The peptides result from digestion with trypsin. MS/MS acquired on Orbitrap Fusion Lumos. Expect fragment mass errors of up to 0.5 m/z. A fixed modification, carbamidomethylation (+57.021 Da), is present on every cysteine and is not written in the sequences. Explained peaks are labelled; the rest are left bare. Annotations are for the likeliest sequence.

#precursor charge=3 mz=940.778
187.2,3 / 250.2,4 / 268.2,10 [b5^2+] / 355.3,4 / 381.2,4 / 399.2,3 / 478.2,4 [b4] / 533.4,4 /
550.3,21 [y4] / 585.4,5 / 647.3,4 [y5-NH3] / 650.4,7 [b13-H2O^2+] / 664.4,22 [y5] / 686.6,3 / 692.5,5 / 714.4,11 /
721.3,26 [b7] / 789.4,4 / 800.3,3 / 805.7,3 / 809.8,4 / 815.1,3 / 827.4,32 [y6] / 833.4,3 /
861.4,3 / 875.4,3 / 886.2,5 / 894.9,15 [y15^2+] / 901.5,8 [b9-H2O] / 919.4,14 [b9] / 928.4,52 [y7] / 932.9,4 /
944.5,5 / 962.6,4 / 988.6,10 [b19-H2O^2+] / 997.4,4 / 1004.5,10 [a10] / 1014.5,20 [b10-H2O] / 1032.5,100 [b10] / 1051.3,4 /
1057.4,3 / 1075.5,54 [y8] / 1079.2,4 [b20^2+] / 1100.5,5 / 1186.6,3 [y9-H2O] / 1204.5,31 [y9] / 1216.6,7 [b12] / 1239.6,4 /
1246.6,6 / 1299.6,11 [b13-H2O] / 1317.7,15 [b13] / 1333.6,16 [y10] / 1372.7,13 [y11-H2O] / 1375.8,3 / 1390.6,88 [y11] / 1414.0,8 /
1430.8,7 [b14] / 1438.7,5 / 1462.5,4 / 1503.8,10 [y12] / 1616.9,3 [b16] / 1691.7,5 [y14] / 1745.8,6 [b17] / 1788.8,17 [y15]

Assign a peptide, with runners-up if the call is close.
AKYDGGEPTIPSTIGEEFTYNPFMR
Reliability: 0.99
Next best: n/a

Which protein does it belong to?
Hydroxyacylglutathione hydrolase, mitochondrial (HAGH, A0A6J0UNH7), residues 248 to 272.

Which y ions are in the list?
y4, y5, y6, y7, y8, y9, y10, y11, y12, y14 and y15.